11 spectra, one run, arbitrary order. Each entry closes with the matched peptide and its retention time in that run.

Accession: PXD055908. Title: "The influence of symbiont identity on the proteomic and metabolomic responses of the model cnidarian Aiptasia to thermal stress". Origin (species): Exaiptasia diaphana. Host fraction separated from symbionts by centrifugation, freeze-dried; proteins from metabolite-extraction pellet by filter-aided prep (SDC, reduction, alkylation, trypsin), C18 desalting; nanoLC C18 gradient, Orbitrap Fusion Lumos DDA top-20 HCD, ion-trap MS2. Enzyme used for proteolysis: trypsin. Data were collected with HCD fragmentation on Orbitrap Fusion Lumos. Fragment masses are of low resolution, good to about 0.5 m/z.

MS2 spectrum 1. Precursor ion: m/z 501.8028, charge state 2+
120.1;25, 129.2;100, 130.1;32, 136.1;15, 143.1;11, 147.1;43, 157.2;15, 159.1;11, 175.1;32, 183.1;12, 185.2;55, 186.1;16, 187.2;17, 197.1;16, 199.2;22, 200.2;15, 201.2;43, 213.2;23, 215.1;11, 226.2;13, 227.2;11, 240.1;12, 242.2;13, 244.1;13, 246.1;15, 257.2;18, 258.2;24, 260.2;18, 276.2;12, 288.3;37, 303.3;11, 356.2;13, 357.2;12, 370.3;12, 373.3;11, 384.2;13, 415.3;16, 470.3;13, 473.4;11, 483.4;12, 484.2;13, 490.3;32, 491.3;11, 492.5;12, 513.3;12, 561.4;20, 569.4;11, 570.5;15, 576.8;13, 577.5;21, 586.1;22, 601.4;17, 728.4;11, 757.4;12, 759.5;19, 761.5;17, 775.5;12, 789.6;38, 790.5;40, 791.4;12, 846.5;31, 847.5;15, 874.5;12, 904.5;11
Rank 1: KLVGDPFVK
How sure: 99%
Labelled peaks:
120.1;25 (imm F), 129.2;100 (y1-H2O), 130.1;32 (?), 136.1;15 (?), 143.1;11 (?), 147.1;43 (y1), 157.2;15 (?), 159.1;11 (?), 175.1;32 (?), 183.1;12 (?), 185.2;55 (?), 186.1;16 (?), 187.2;17 (?), 197.1;16 (?), 199.2;22 (?), 200.2;15 (?), 201.2;43 (?), 213.2;23 (?), 215.1;11 (?), 226.2;13 (?), 227.2;11 (?), 240.1;12 (?), 242.2;13 (b2), 244.1;13 (?), 246.1;15 (y2), 257.2;18 (?), 258.2;24 (?), 260.2;18 (?), 276.2;12 (?), 288.3;37 (?), 303.3;11 (y5++), 356.2;13 (?), 357.2;12 (?), 370.3;12 (?), 373.3;11 (?), 384.2;13 (?), 415.3;16 (?), 470.3;13 (?), 473.4;11 (?), 483.4;12 (?), 484.2;13 (?), 490.3;32 (y4), 491.3;11 (y4 isotope), 492.5;12 (?), 513.3;12 (b5), 561.4;20 (?), 569.4;11 (?), 570.5;15 (?), 576.8;13 (?), 577.5;21 (?), 586.1;22 (?), 601.4;17 (?), 728.4;11 (?), 757.4;12 (b7), 759.5;19 (?), 761.5;17 (y7), 775.5;12 (?), 789.6;38 (?), 790.5;40 (?), 791.4;12 (?), 846.5;31 (?), 847.5;15 (?), 874.5;12 (y8), 904.5;11 (?)
Eluted at 27.8 min

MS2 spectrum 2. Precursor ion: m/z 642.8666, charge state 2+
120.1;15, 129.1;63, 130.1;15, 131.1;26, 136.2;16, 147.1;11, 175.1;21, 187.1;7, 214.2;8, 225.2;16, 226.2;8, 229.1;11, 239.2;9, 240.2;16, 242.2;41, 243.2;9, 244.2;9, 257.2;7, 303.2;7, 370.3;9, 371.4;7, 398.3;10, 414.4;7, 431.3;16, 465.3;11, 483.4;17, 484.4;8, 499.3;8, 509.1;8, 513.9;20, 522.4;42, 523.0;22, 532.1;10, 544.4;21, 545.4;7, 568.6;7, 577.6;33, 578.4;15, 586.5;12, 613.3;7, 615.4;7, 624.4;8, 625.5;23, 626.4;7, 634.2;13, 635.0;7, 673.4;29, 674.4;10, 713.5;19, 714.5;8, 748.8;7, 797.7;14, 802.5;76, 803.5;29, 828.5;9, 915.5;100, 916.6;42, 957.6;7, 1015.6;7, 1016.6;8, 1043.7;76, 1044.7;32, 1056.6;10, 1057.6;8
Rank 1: LQKLEEIQQR
How sure: 99%
Labelled peaks:
120.1;15 (?), 129.1;63 (?), 130.1;15 (?), 131.1;26 (?), 136.2;16 (?), 147.1;11 (?), 175.1;21 (y1), 187.1;7 (?), 214.2;8 (a2), 225.2;16 (b2-NH3), 226.2;8 (?), 229.1;11 (?), 239.2;9 (?), 240.2;16 (?), 242.2;41 (b2), 243.2;9 (?), 244.2;9 (?), 257.2;7 (?), 303.2;7 (y2), 370.3;9 (b3), 371.4;7 (?), 398.3;10 (?), 414.4;7 (y3-NH3), 431.3;16 (y3), 465.3;11 (?), 483.4;17 (b4), 484.4;8 (?), 499.3;8 (?), 509.1;8 (?), 513.9;20 (?), 522.4;42 (y8++), 523.0;22 (?), 532.1;10 (?), 544.4;21 (y4), 545.4;7 (y4 isotope), 568.6;7 (?), 577.6;33 (y9-H2O++), 578.4;15 (?), 586.5;12 (y9++), 613.3;7 (?), 615.4;7 (?), 624.4;8 (?), 625.5;23 (?), 626.4;7 (?), 634.2;13 (?), 635.0;7 (?), 673.4;29 (y5), 674.4;10 (y5 isotope), 713.5;19 (a6), 714.5;8 (?), 748.8;7 (?), 797.7;14 (?), 802.5;76 (y6), 803.5;29 (y6 isotope), 828.5;9 (?), 915.5;100 (y7), 916.6;42 (y7 isotope), 957.6;7 (?), 1015.6;7 (?), 1016.6;8 (?), 1043.7;76 (y8), 1044.7;32 (y8 isotope), 1056.6;10 (?), 1057.6;8 (?)
Eluted at 19.0 min

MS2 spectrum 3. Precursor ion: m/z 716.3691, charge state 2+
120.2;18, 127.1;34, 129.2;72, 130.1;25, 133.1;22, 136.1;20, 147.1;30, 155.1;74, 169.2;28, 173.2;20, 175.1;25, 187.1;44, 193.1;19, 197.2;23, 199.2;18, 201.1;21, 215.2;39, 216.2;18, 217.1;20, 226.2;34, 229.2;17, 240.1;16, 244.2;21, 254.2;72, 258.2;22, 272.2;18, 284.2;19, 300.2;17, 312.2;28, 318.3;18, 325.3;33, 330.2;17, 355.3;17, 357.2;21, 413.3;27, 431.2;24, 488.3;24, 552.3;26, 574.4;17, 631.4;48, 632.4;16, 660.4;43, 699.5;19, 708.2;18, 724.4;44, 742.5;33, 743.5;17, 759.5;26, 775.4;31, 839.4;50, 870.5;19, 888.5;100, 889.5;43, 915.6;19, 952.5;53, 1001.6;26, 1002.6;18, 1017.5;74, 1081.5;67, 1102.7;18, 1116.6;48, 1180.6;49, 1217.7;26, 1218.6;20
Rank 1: LTDTLEQGAEQVK
How sure: 99%
Labelled peaks:
120.2;18 (?), 127.1;34 (?), 129.2;72 (y1-H2O), 130.1;25 (?), 133.1;22 (?), 136.1;20 (?), 147.1;30 (y1), 155.1;74 (?), 169.2;28 (?), 173.2;20 (?), 175.1;25 (?), 187.1;44 (a2), 193.1;19 (?), 197.2;23 (b2-H2O), 199.2;18 (?), 201.1;21 (?), 215.2;39 (b2), 216.2;18 (?), 217.1;20 (?), 226.2;34 (?), 229.2;17 (y2-NH3), 240.1;16 (?), 244.2;21 (?), 254.2;72 (?), 258.2;22 (?), 272.2;18 (?), 284.2;19 (?), 300.2;17 (?), 312.2;28 (b3-H2O), 318.3;18 (?), 325.3;33 (?), 330.2;17 (b3), 355.3;17 (?), 357.2;21 (y3-NH3), 413.3;27 (b4-H2O), 431.2;24 (b4), 488.3;24 (?), 552.3;26 (?), 574.4;17 (y5), 631.4;48 (y6), 632.4;16 (y6 isotope), 660.4;43 (?), 699.5;19 (?), 708.2;18 (prec-NH3++), 724.4;44 (?), 742.5;33 (?), 743.5;17 (?), 759.5;26 (y7), 775.4;31 (?), 839.4;50 (?), 870.5;19 (y8-H2O), 888.5;100 (y8), 889.5;43 (y8 isotope), 915.6;19 (?), 952.5;53 (?), 1001.6;26 (y9), 1002.6;18 (y9 isotope), 1017.5;74 (?), 1081.5;67 (?), 1102.7;18 (y10), 1116.6;48 (?), 1180.6;49 (?), 1217.7;26 (y11), 1218.6;20 (y11 isotope)
Eluted at 30.9 min

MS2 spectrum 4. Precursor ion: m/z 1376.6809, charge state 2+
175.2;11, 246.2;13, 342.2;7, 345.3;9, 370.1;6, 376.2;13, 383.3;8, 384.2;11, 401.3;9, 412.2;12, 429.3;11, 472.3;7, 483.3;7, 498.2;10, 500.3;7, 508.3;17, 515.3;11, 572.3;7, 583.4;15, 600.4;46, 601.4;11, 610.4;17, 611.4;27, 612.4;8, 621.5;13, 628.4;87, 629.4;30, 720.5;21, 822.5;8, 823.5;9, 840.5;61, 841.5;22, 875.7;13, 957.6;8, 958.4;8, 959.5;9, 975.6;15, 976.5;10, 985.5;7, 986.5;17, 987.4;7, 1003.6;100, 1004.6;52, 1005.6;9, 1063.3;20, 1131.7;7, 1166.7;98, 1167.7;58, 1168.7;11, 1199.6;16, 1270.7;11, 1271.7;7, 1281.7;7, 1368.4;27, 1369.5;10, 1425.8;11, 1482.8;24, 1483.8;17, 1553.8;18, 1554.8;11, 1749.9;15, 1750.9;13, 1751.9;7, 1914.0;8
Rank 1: KASNGGLPDYPVAGGSDYPGEVLYVAR
How sure: 99%
Labelled peaks:
175.2;11 (y1), 246.2;13 (y2), 342.2;7 (?), 345.3;9 (y3), 370.1;6 (?), 376.2;13 (?), 383.3;8 (b4-H2O), 384.2;11 (b4-NH3), 401.3;9 (b4), 412.2;12 (?), 429.3;11 (?), 472.3;7 (?), 483.3;7 (?), 498.2;10 (b6-NH3), 500.3;7 (?), 508.3;17 (y4), 515.3;11 (b6), 572.3;7 (?), 583.4;15 (?), 600.4;46 (a7), 601.4;11 (?), 610.4;17 (b7-H2O), 611.4;27 (b7-NH3), 612.4;8 (b7-NH3 isotope), 621.5;13 (y5), 628.4;87 (b7), 629.4;30 (b7 isotope), 720.5;21 (y6), 822.5;8 (b9-H2O), 823.5;9 (b9-NH3), 840.5;61 (b9), 841.5;22 (b9 isotope), 875.7;13 (y17++ or b18++), 957.6;8 (?), 958.4;8 (?), 959.5;9 (?), 975.6;15 (a10), 976.5;10 (?), 985.5;7 (b10-H2O), 986.5;17 (b10-NH3), 987.4;7 (b10-NH3 isotope), 1003.6;100 (y9), 1004.6;52 (y9 isotope), 1005.6;9 (?), 1063.3;20 (y20++), 1131.7;7 (?), 1166.7;98 (y10), 1167.7;58 (y10 isotope), 1168.7;11 (?), 1199.6;16 (b12), 1270.7;11 (b13), 1271.7;7 (b13 isotope), 1281.7;7 (y11), 1368.4;27 (?), 1369.5;10 (?), 1425.8;11 (y13), 1482.8;24 (y14), 1483.8;17 (y14 isotope), 1553.8;18 (y15), 1554.8;11 (y15 isotope), 1749.9;15 (y17), 1750.9;13 (y17 isotope), 1751.9;7 (?), 1914.0;8 (?)
Eluted at 58.1 min

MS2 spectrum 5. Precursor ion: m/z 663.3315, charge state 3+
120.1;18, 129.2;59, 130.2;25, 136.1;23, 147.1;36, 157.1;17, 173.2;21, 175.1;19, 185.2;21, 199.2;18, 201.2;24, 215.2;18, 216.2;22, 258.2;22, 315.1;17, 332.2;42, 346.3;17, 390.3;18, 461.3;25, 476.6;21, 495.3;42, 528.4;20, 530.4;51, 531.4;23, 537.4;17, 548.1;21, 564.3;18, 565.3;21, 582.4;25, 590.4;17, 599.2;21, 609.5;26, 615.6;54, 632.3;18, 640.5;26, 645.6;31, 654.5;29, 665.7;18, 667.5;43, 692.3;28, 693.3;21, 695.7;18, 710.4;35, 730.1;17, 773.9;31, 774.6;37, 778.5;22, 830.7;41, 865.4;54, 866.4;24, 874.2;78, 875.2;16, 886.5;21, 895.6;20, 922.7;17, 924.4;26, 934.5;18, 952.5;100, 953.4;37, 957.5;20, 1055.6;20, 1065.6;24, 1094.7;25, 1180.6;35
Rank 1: SGPSLSEHVHADLQPSAQK
How sure: 99%
Labelled peaks:
120.1;18 (?), 129.2;59 (y1-H2O), 130.2;25 (?), 136.1;23 (?), 147.1;36 (y1), 157.1;17 (?), 173.2;21 (?), 175.1;19 (?), 185.2;21 (?), 199.2;18 (?), 201.2;24 (?), 215.2;18 (?), 216.2;22 (?), 258.2;22 (y2-NH3), 315.1;17 (?), 332.2;42 (?), 346.3;17 (y3), 390.3;18 (?), 461.3;25 (?), 476.6;21 (?), 495.3;42 (?), 528.4;20 (?), 530.4;51 (y5), 531.4;23 (y5 isotope), 537.4;17 (?), 548.1;21 (y10++), 564.3;18 (?), 565.3;21 (?), 582.4;25 (?), 590.4;17 (?), 599.2;21 (?), 609.5;26 (b12++), 615.6;54 (y17+++), 632.3;18 (?), 640.5;26 (?), 645.6;31 (?), 654.5;29 (?), 665.7;18 (y12++ or b13++), 667.5;43 (?), 692.3;28 (?), 693.3;21 (?), 695.7;18 (?), 710.4;35 (?), 730.1;17 (b14++), 773.9;31 (y14++), 774.6;37 (?), 778.5;22 (b15++), 830.7;41 (y15++), 865.4;54 (?), 866.4;24 (?), 874.2;78 (y16++), 875.2;16 (?), 886.5;21 (y8), 895.6;20 (?), 922.7;17 (y17++), 924.4;26 (?), 934.5;18 (?), 952.5;100 (?), 953.4;37 (?), 957.5;20 (y9), 1055.6;20 (?), 1065.6;24 (?), 1094.7;25 (y10), 1180.6;35 (?)
Eluted at 25.1 min

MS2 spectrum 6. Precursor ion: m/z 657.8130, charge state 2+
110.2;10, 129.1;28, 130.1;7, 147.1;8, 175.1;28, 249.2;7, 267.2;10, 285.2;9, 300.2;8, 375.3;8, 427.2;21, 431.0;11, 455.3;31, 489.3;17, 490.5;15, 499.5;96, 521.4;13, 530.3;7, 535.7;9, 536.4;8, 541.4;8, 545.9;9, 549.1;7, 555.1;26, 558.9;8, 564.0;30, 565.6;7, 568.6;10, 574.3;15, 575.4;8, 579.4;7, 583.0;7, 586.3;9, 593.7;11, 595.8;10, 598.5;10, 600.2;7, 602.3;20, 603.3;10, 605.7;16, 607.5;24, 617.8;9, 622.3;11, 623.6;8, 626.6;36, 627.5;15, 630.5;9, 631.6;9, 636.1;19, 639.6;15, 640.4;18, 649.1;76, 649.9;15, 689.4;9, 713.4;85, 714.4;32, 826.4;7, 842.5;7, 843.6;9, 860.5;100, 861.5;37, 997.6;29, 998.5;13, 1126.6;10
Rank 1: TSEHFSHNTVR
How sure: 99%
Labelled peaks:
110.2;10 (imm H), 129.1;28 (?), 130.1;7 (?), 147.1;8 (?), 175.1;28 (y1), 249.2;7 (?), 267.2;10 (?), 285.2;9 (?), 300.2;8 (b3-H2O), 375.3;8 (y3), 427.2;21 (a4), 431.0;11 (y7++), 455.3;31 (b4), 489.3;17 (y4), 490.5;15 (?), 499.5;96 (y8++), 521.4;13 (b9++), 530.3;7 (?), 535.7;9 (?), 536.4;8 (?), 541.4;8 (?), 545.9;9 (?), 549.1;7 (?), 555.1;26 (?), 558.9;8 (?), 564.0;30 (y9++), 565.6;7 (?), 568.6;10 (?), 574.3;15 (a5), 575.4;8 (?), 579.4;7 (?), 583.0;7 (?), 586.3;9 (?), 593.7;11 (?), 595.8;10 (?), 598.5;10 (?), 600.2;7 (?), 602.3;20 (b5), 603.3;10 (b5 isotope), 605.7;16 (?), 607.5;24 (y10++), 617.8;9 (?), 622.3;11 (?), 623.6;8 (?), 626.6;36 (y5), 627.5;15 (y5 isotope), 630.5;9 (?), 631.6;9 (?), 636.1;19 (?), 639.6;15 (?), 640.4;18 (?), 649.1;76 (prec-H2O++), 649.9;15 (?), 689.4;9 (b6), 713.4;85 (y6), 714.4;32 (y6 isotope), 826.4;7 (b7), 842.5;7 (y7-H2O), 843.6;9 (?), 860.5;100 (y7), 861.5;37 (y7 isotope), 997.6;29 (y8), 998.5;13 (y8 isotope), 1126.6;10 (y9)
Eluted at 11.2 min

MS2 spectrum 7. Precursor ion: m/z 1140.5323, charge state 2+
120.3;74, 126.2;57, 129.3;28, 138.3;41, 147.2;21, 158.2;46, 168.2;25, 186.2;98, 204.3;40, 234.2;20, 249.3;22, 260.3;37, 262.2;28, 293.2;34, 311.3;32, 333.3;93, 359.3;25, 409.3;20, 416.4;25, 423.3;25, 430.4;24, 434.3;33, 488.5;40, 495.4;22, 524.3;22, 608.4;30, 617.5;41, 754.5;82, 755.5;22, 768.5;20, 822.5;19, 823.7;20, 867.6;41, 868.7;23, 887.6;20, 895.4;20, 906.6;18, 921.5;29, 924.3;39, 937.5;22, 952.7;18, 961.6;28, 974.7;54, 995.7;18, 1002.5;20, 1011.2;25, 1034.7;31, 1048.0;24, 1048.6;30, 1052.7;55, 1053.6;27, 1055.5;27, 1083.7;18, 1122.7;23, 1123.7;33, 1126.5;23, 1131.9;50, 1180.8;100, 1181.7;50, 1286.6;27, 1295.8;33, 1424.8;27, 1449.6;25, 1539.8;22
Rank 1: NAFTC[Carbamidomethyl]FDEDGAGKIHEEVLK
How sure: 99%
Labelled peaks:
120.3;74 (imm F), 126.2;57 (?), 129.3;28 (y1-H2O), 138.3;41 (?), 147.2;21 (y1), 158.2;46 (a2), 168.2;25 (b2-H2O), 186.2;98 (b2), 204.3;40 (?), 234.2;20 (?), 249.3;22 (?), 260.3;37 (y2), 262.2;28 (?), 293.2;34 (?), 311.3;32 (?), 333.3;93 (b3), 359.3;25 (y3), 409.3;20 (?), 416.4;25 (b4-H2O), 423.3;25 (?), 430.4;24 (?), 434.3;33 (b4), 488.5;40 (y4), 495.4;22 (?), 524.3;22 (?), 608.4;30 (?), 617.5;41 (y5), 754.5;82 (y6), 755.5;22 (y6 isotope), 768.5;20 (?), 822.5;19 (?), 823.7;20 (?), 867.6;41 (y7), 868.7;23 (y7 isotope), 887.6;20 (?), 895.4;20 (?), 906.6;18 (?), 921.5;29 (?), 924.3;39 (y16++), 937.5;22 (?), 952.7;18 (?), 961.6;28 (b17++), 974.7;54 (y17++), 995.7;18 (y8), 1002.5;20 (?), 1011.2;25 (b18++), 1034.7;31 (y9-H2O), 1048.0;24 (?), 1048.6;30 (?), 1052.7;55 (y9), 1053.6;27 (y9 isotope), 1055.5;27 (?), 1083.7;18 (y19++), 1122.7;23 (?), 1123.7;33 (y10), 1126.5;23 (?), 1131.9;50 (prec-H2O++), 1180.8;100 (y11), 1181.7;50 (y11 isotope), 1286.6;27 (?), 1295.8;33 (y12), 1424.8;27 (y13), 1449.6;25 (?), 1539.8;22 (y14)
Eluted at 45.5 min

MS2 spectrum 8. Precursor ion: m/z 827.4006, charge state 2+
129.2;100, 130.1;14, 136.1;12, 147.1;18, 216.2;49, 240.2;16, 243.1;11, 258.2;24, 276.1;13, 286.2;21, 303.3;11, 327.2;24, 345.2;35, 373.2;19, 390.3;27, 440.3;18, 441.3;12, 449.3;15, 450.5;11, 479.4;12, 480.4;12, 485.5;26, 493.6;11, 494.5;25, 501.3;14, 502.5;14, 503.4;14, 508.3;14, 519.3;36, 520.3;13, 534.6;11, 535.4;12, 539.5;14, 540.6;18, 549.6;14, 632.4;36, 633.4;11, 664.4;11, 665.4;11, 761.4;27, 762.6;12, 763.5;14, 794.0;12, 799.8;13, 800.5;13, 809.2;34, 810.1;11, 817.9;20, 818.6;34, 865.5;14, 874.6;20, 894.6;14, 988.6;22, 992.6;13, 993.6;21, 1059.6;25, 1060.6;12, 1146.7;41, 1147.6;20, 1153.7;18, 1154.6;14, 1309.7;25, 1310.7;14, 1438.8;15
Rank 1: SKEYSANLEIENEK
How sure: 99%
Labelled peaks:
129.2;100 (y1-H2O), 130.1;14 (?), 136.1;12 (imm Y), 147.1;18 (y1), 216.2;49 (b2), 240.2;16 (?), 243.1;11 (?), 258.2;24 (y2-H2O), 276.1;13 (y2), 286.2;21 (?), 303.3;11 (?), 327.2;24 (b3-H2O), 345.2;35 (b3), 373.2;19 (y3-NH3), 390.3;27 (y3), 440.3;18 (?), 441.3;12 (?), 449.3;15 (?), 450.5;11 (?), 479.4;12 (?), 480.4;12 (?), 485.5;26 (?), 493.6;11 (?), 494.5;25 (?), 501.3;14 (y4-H2O), 502.5;14 (?), 503.4;14 (?), 508.3;14 (b4), 519.3;36 (y4), 520.3;13 (y4 isotope), 534.6;11 (?), 535.4;12 (?), 539.5;14 (?), 540.6;18 (?), 549.6;14 (?), 632.4;36 (y5), 633.4;11 (y5 isotope), 664.4;11 (?), 665.4;11 (?), 761.4;27 (y6), 762.6;12 (y6 isotope), 763.5;14 (b7-NH3), 794.0;12 (?), 799.8;13 (?), 800.5;13 (?), 809.2;34 (?), 810.1;11 (?), 817.9;20 (?), 818.6;34 (prec-H2O++), 865.5;14 (a8), 874.6;20 (y7), 894.6;14 (?), 988.6;22 (y8), 992.6;13 (?), 993.6;21 (?), 1059.6;25 (y9), 1060.6;12 (y9 isotope), 1146.7;41 (y10), 1147.6;20 (y10 isotope), 1153.7;18 (?), 1154.6;14 (?), 1309.7;25 (y11), 1310.7;14 (y11 isotope), 1438.8;15 (y12)
Eluted at 24.3 min

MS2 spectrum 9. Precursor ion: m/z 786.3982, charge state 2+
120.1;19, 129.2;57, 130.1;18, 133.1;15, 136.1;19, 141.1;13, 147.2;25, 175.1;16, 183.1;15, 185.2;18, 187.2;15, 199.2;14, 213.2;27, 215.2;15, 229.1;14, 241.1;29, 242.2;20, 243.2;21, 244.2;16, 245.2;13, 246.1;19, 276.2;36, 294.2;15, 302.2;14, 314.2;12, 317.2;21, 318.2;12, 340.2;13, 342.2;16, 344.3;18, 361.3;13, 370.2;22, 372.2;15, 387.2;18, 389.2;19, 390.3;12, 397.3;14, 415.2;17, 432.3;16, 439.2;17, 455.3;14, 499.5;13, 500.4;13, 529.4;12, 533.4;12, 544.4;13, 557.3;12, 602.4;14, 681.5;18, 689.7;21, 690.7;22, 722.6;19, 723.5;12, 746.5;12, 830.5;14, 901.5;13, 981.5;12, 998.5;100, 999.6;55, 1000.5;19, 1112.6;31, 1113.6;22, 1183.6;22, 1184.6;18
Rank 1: AFGLANPANNGLDAAR
How sure: 99%
Labelled peaks:
120.1;19 (imm F), 129.2;57 (?), 130.1;18 (?), 133.1;15 (?), 136.1;19 (?), 141.1;13 (?), 147.2;25 (?), 175.1;16 (y1), 183.1;15 (?), 185.2;18 (?), 187.2;15 (?), 199.2;14 (?), 213.2;27 (?), 215.2;15 (?), 229.1;14 (y2-NH3), 241.1;29 (?), 242.2;20 (?), 243.2;21 (?), 244.2;16 (?), 245.2;13 (?), 246.1;19 (y2), 276.2;36 (b3), 294.2;15 (?), 302.2;14 (?), 314.2;12 (?), 317.2;21 (y3), 318.2;12 (?), 340.2;13 (?), 342.2;16 (?), 344.3;18 (?), 361.3;13 (a4), 370.2;22 (?), 372.2;15 (?), 387.2;18 (?), 389.2;19 (b4), 390.3;12 (?), 397.3;14 (?), 415.2;17 (y4-NH3), 432.3;16 (y4 or a5), 439.2;17 (?), 455.3;14 (?), 499.5;13 (?), 500.4;13 (?), 529.4;12 (?), 533.4;12 (?), 544.4;13 (?), 557.3;12 (b6-NH3), 602.4;14 (y6), 681.5;18 (?), 689.7;21 (?), 690.7;22 (?), 722.6;19 (?), 723.5;12 (?), 746.5;12 (?), 830.5;14 (y8), 901.5;13 (y9), 981.5;12 (y10-NH3), 998.5;100 (y10), 999.6;55 (y10 isotope), 1000.5;19 (?), 1112.6;31 (y11), 1113.6;22 (y11 isotope), 1183.6;22 (y12), 1184.6;18 (y12 isotope)
Eluted at 44.7 min

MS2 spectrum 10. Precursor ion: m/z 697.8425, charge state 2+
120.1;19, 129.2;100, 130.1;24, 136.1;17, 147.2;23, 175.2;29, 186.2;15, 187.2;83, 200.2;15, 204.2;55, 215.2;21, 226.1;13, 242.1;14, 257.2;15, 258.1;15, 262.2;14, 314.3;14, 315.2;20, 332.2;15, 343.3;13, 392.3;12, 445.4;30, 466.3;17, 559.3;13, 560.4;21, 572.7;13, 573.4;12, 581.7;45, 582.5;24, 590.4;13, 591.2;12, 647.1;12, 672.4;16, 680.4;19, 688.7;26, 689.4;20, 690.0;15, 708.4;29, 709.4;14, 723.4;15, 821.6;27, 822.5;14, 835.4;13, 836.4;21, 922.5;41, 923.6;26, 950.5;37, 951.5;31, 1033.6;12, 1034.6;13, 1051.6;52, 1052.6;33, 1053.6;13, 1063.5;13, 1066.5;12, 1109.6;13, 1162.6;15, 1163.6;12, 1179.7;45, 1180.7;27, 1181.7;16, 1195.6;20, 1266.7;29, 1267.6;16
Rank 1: KAEDDLYDLQGK
How sure: 99%
Labelled peaks:
120.1;19 (?), 129.2;100 (y1-H2O), 130.1;24 (?), 136.1;17 (imm Y), 147.2;23 (y1), 175.2;29 (?), 186.2;15 (y2-H2O), 187.2;83 (y2-NH3), 200.2;15 (b2), 204.2;55 (y2), 215.2;21 (?), 226.1;13 (?), 242.1;14 (?), 257.2;15 (?), 258.1;15 (?), 262.2;14 (?), 314.3;14 (y3-H2O), 315.2;20 (y3-NH3), 332.2;15 (y3), 343.3;13 (?), 392.3;12 (?), 445.4;30 (y4), 466.3;17 (?), 559.3;13 (b5), 560.4;21 (y5), 572.7;13 (?), 573.4;12 (?), 581.7;45 (?), 582.5;24 (?), 590.4;13 (?), 591.2;12 (?), 647.1;12 (?), 672.4;16 (b6), 680.4;19 (?), 688.7;26 (?), 689.4;20 (?), 690.0;15 (?), 708.4;29 (?), 709.4;14 (?), 723.4;15 (y6), 821.6;27 (?), 822.5;14 (?), 835.4;13 (b7), 836.4;21 (y7), 922.5;41 (?), 923.6;26 (?), 950.5;37 (b8), 951.5;31 (y8), 1033.6;12 (?), 1034.6;13 (?), 1051.6;52 (?), 1052.6;33 (?), 1053.6;13 (?), 1063.5;13 (b9), 1066.5;12 (y9), 1109.6;13 (?), 1162.6;15 (?), 1163.6;12 (?), 1179.7;45 (?), 1180.7;27 (?), 1181.7;16 (?), 1195.6;20 (y10), 1266.7;29 (y11), 1267.6;16 (y11 isotope)
Eluted at 27.3 min

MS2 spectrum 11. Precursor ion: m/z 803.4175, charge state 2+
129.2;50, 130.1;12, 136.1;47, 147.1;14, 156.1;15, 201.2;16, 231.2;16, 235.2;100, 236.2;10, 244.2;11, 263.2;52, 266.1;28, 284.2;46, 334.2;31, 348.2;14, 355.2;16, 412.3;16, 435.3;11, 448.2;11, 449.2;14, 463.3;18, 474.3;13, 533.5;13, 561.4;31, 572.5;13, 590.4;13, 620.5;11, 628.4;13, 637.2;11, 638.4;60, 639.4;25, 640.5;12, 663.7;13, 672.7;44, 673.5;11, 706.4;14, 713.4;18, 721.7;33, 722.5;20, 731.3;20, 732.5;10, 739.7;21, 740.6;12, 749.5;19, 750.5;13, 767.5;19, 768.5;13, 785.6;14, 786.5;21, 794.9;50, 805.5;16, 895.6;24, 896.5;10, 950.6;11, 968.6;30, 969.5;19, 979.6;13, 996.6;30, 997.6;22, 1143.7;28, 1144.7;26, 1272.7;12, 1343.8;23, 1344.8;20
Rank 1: YVAEFTKEPEKHK
How sure: 99%
Labelled peaks:
129.2;50 (y1-H2O), 130.1;12 (?), 136.1;47 (?), 147.1;14 (y1), 156.1;15 (?), 201.2;16 (?), 231.2;16 (?), 235.2;100 (a2), 236.2;10 (?), 244.2;11 (?), 263.2;52 (b2), 266.1;28 (y2-H2O), 284.2;46 (y2), 334.2;31 (b3), 348.2;14 (?), 355.2;16 (?), 412.3;16 (y3), 435.3;11 (a4), 448.2;11 (y7++), 449.2;14 (?), 463.3;18 (b4), 474.3;13 (?), 533.5;13 (b9++), 561.4;31 (?), 572.5;13 (y9++), 590.4;13 (?), 620.5;11 (?), 628.4;13 (?), 637.2;11 (y10++), 638.4;60 (y5), 639.4;25 (y5 isotope), 640.5;12 (?), 663.7;13 (?), 672.7;44 (y11++), 673.5;11 (?), 706.4;14 (?), 713.4;18 (?), 721.7;33 (?), 722.5;20 (?), 731.3;20 (?), 732.5;10 (?), 739.7;21 (?), 740.6;12 (?), 749.5;19 (y6-H2O), 750.5;13 (?), 767.5;19 (y6), 768.5;13 (?), 785.6;14 (?), 786.5;21 (?), 794.9;50 (prec-H2O++), 805.5;16 (?), 895.6;24 (y7), 896.5;10 (y7 isotope), 950.6;11 (b8-H2O), 968.6;30 (b8), 969.5;19 (b8 isotope), 979.6;13 (y8-NH3), 996.6;30 (y8), 997.6;22 (y8 isotope), 1143.7;28 (y9), 1144.7;26 (?), 1272.7;12 (y10), 1343.8;23 (y11), 1344.8;20 (y11 isotope)
Eluted at 13.8 min